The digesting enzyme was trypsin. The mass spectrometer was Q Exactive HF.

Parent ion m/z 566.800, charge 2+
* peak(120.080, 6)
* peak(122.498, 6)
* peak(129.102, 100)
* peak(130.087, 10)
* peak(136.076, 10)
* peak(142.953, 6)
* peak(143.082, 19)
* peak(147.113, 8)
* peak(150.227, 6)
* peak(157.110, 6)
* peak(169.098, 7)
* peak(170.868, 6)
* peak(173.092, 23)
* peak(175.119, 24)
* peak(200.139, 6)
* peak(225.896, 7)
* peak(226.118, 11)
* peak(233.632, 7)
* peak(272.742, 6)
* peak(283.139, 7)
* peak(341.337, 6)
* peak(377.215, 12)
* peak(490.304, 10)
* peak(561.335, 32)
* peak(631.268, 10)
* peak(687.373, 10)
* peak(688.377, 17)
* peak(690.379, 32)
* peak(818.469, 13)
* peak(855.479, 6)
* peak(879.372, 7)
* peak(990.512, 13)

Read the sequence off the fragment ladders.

For precursor m/z 566.800 and charge 2+: neutral mass 1131.585 Da.

In the y series, reading runs from the C-terminus and begins at water plus a proton (19.018):
y1 175.119: +156.101 = R
y3 377.215: +202.096 = a mass that would fit A + M, or C + V, or T + T
y4 490.304: +113.089 = L/I
y5 561.335: +71.031 = A
y6 690.379: +129.044 = E
y7 818.469: +128.090 = K
y9 990.512: +172.043 = a mass that would fit D + G
Last y ion to MH+: 142.08 = perhaps A + A

These steps get as far as [142.08 Da][172.043 Da]KEAL[202.096 Da]R, leaving the gaps open. Read L as L or I.

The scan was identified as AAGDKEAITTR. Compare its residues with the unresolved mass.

- AA: calculated 142.074, observed 142.08
- GD: calculated 172.048, observed 172.043
- TT: calculated 202.095, observed 202.096
The peptide's calculated mass is 1131.588 Da.

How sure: high
Annotation:
143.082  b2
157.110  y1-H2O
175.119  y1
377.215  y3
490.304  y4
561.335  y5
690.379  y6
818.469  y7
990.512  y9